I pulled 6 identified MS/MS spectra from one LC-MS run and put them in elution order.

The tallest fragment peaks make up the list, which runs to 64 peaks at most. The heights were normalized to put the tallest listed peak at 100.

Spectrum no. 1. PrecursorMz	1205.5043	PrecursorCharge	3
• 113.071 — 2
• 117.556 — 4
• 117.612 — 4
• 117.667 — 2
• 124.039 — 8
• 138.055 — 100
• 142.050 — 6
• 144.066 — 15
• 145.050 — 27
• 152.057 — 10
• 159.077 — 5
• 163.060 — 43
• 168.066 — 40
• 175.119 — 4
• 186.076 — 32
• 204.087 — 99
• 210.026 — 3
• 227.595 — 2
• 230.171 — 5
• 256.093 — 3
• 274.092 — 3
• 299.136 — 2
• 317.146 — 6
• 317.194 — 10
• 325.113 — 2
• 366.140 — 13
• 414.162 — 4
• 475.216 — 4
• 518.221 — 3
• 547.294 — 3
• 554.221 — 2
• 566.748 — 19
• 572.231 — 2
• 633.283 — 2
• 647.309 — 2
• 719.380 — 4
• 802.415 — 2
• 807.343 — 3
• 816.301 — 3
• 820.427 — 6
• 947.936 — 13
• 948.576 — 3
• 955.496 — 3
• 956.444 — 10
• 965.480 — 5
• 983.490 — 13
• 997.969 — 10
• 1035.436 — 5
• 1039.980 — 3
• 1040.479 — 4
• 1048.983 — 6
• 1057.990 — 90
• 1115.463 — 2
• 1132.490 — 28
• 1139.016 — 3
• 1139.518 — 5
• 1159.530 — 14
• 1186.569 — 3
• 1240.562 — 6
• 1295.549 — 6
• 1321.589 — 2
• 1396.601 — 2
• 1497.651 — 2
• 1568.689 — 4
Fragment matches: y1 175.119 | y3 317.194 | y6 647.309 | y7 807.343 | y9 1035.436 | y9^2 518.221 | y10 1132.490 | y10^2 566.748 | y11 1295.549 | y12 1396.601 | y13 1497.651 | y14 1568.689 | y10-NH3 1115.463 | HexNAc fragment oxonium 138.055 | HexNAc fragment oxonium 144.066 | HexNAc-2H2O oxonium 168.066 | HexNAc-H2O oxonium 186.076 | HexNAc oxonium 204.087 | HexHexNAc oxonium 366.140 | Y0^2 956.444 | Y1^2 1057.990 | Y2^2 1159.530 | Y3^2 1240.562 | Y4^2 1321.589 | tag ion 230.171
Potential peptides: {"(+229.16)-NATTYPPMC(+57.02)SQDAAR plus an N-glycan near 1703 Da; its composition is open": 0.90}
Observed mass: 3613.491 Da

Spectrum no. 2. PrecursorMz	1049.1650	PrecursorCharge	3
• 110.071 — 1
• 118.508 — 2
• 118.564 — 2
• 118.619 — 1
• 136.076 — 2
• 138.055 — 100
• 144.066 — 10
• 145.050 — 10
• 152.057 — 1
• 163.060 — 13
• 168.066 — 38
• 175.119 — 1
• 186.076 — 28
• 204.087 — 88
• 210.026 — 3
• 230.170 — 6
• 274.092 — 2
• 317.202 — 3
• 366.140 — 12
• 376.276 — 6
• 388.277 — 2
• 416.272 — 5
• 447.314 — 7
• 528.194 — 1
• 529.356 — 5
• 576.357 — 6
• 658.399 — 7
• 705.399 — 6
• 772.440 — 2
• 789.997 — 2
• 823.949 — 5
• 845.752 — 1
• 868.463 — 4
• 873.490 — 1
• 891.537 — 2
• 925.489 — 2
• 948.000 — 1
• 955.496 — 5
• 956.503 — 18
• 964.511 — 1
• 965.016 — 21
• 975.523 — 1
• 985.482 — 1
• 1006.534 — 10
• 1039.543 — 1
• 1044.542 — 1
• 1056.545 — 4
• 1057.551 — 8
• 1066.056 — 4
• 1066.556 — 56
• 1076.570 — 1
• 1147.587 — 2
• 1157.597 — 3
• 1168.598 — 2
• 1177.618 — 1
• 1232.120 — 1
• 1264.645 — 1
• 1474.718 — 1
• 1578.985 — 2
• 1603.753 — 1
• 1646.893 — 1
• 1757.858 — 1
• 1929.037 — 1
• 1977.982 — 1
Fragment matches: y1 376.276 | y2 447.314 | y3 576.357 | y4 705.399 | y5 868.463 | y6 955.496 | y7 1056.545 | y8 1157.597 | b1 317.202 | b2 416.272 | b3 529.356 | b4 658.399 | b5 772.440 | b6 873.490 | b8-NH3 1044.542 | a2 388.277 | HexNAc fragment oxonium 138.055 | HexNAc fragment oxonium 144.066 | HexNAc-2H2O oxonium 168.066 | HexNAc-H2O oxonium 186.076 | HexNAc oxonium 204.087 | HexHexNAc oxonium 366.140 | Hex2HexNAc oxonium 528.194 | Y0^2 965.016 | Y1^2 1066.556 | Y0 1929.037 | imm Y 136.076 | tag ion 230.170
Potential peptides: {"(+229.16)-SVLENTTSYEEAK(+229.16) with an N-glycan of about 1216 Da, composition not settled": 0.90}
Observed mass: 3144.473 Da

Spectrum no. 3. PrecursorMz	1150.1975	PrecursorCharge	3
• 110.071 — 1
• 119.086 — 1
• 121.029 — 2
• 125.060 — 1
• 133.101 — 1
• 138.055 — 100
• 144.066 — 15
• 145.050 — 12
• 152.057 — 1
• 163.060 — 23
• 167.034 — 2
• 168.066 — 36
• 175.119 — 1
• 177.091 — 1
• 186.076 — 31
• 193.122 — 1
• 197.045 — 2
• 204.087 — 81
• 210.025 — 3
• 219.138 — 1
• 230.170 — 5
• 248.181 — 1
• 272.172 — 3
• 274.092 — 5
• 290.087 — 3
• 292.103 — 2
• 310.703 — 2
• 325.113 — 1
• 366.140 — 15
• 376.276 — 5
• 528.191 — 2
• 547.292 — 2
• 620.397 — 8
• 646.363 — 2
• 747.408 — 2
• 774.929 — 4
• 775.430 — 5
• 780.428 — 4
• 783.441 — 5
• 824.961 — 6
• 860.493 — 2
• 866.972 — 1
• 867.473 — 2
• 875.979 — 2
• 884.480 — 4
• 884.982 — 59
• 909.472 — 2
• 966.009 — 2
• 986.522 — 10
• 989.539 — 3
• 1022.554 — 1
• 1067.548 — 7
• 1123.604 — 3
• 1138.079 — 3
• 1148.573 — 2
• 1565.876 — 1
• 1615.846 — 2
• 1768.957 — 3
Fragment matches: y1 376.276 | y3 620.397 | y3^2 310.703 | y4 780.428 | y5 909.472 | y6 1022.554 | y7 1123.604 | HexNAc fragment oxonium 138.055 | HexNAc fragment oxonium 144.066 | HexNAc-2H2O oxonium 168.066 | HexNAc-H2O oxonium 186.076 | HexNAc oxonium 204.087 | NeuAc-H2O oxonium 274.092 | NeuAc oxonium 292.103 | HexHexNAc oxonium 366.140 | Hex2HexNAc oxonium 528.191 | Y0^2 783.441 | Y1^2 884.982 | Y2^2 986.522 | Y3^2 1067.548 | Y4^2 1148.573 | Y0 1565.876 | Y1 1768.957 | tag ion 230.170
Potential peptides: {"(+229.16)-NVTIEC(+57.02)PFK(+229.16) with an N-glycan of about 1882 Da, composition not settled, taking the precursor as the M+1 isotope peak": 0.90}
Observed mass: 3447.571 Da

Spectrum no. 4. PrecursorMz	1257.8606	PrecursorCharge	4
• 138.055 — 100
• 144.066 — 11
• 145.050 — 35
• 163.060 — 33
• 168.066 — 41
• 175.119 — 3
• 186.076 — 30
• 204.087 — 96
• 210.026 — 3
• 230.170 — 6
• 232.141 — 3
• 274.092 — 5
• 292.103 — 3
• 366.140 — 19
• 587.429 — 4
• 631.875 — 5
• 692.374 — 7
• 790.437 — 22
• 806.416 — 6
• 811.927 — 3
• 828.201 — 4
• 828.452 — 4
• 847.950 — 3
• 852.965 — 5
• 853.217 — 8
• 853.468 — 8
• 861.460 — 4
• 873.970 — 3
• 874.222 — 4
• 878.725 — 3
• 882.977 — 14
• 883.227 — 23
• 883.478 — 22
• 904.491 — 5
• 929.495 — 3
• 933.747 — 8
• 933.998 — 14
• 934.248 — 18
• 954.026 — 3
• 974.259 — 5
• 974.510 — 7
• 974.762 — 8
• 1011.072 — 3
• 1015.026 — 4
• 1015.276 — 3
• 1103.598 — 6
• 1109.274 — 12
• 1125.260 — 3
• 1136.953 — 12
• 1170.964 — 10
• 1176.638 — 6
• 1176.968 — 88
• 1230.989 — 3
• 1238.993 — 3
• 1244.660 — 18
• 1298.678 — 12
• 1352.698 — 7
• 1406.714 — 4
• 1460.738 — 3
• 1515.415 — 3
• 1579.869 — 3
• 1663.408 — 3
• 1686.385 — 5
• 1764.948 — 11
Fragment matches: y1 175.119 | y2 232.141 | y6 692.374 | y7 806.416 | y9^2 631.875 | y12 1579.869 | y12^2 790.437 | y13^2 847.950 | y14^2 904.491 | y15^2 954.026 | b1 587.429 | b11^2 873.970 | HexNAc fragment oxonium 138.055 | HexNAc fragment oxonium 144.066 | HexNAc-2H2O oxonium 168.066 | HexNAc-H2O oxonium 186.076 | HexNAc oxonium 204.087 | HexHexNAc oxonium 366.140 | Y1^4 882.977 | Y2^4 933.747 | Y3^4 974.259 | Y0^3 1109.274 | Y1^3 1176.968 | Y2^3 1244.660 | Y3^3 1298.678 | Y4^3 1352.698 | Y5^3 1406.714 | Y0^2 1663.408 | Y1^2 1764.948 | tag ion 230.170 | Y1^4 iso1 883.227 | Y1^4 iso2 883.478 | Y2^4 iso1 933.998 | Y2^4 iso2 934.248 | Y3^4 iso1 974.510 | Y3^4 iso2 974.762
Potential peptides: {"(+229.16)-K(+229.16)TNQSC(+57.02)ELVIDSTEK(+229.16)VNPSYIGR with an N-glycan of about 1703 Da, composition not settled": 0.90}
Observed mass: 5027.413 Da

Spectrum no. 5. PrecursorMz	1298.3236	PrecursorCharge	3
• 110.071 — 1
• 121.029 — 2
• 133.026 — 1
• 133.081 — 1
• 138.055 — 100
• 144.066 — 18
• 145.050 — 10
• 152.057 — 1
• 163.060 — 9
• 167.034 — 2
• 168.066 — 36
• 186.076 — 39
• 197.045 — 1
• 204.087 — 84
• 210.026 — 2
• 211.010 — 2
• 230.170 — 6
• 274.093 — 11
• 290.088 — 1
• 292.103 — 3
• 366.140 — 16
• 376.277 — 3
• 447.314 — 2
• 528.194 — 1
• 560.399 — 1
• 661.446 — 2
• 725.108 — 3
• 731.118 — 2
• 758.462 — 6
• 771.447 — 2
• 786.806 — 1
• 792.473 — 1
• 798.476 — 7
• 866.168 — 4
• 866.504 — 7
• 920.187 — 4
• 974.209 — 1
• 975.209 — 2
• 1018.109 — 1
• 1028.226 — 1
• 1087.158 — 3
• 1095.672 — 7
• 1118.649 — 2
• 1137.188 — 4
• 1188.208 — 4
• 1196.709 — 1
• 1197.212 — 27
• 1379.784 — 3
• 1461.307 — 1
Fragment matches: y1 376.277 | y2 447.314 | y3 560.399 | y4 661.446 | b5 771.447 | HexNAc fragment oxonium 138.055 | HexNAc fragment oxonium 144.066 | HexNAc-2H2O oxonium 168.066 | HexNAc-H2O oxonium 186.076 | HexNAc oxonium 204.087 | HexHexNAc oxonium 366.140 | Hex2HexNAc oxonium 528.194 | Y1^3 798.476 | Y2^3 866.168 | Y3^3 920.187 | Y4^3 974.209 | Y5^3 1028.226 | Y0^2 1095.672 | Y1^2 1197.212 | Y3^2 1379.784 | tag ion 230.170 | Y2^3 iso1 866.504
Potential peptides: {"(+229.16)-ELGLESSK(+229.16)NLTLAK(+229.16), glycosylated (about 1703 Da of glycan, composition uncertain)": 0.90}
Observed mass: 3891.949 Da

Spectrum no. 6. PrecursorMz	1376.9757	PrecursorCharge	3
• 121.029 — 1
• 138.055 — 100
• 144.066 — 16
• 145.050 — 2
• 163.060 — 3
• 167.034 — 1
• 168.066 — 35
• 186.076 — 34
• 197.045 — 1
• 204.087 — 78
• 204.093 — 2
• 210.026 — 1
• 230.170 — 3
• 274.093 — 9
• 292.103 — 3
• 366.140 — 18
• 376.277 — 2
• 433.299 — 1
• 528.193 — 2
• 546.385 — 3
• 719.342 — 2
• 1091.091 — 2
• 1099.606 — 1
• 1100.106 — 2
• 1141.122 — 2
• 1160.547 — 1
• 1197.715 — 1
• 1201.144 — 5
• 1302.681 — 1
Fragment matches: y1 376.277 | y2 433.299 | y3 546.385 | HexNAc fragment oxonium 138.055 | HexNAc fragment oxonium 144.066 | HexNAc-2H2O oxonium 168.066 | HexNAc-H2O oxonium 186.076 | HexNAc oxonium 204.087 | HexHexNAc oxonium 366.140 | Hex2HexNAc oxonium 528.193 | Y0^2 1099.606 | Y1^2 1201.144 | Y2^2 1302.681 | tag ion 230.170 | Y0^2 iso1 1100.106
Potential peptides: {"(+229.16)-VISNNC(+57.02)TSYGVLDIGK(+229.16) carrying about 1931 Da of N-glycan of unsettled composition": 0.90}
Observed mass: 4127.905 Da

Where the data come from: The sample was taken from Mus musculus. Recorded for this sample: strain: C57BL/6N; material: small intestine; extract: glycopeptide enriched (ZIC-HILIC); sex: 5 male and 5 female mice plus pooled reference in one TMT set. For digestion, trypsin was used. These are HCD spectra acquired on Orbitrap Exploris 240.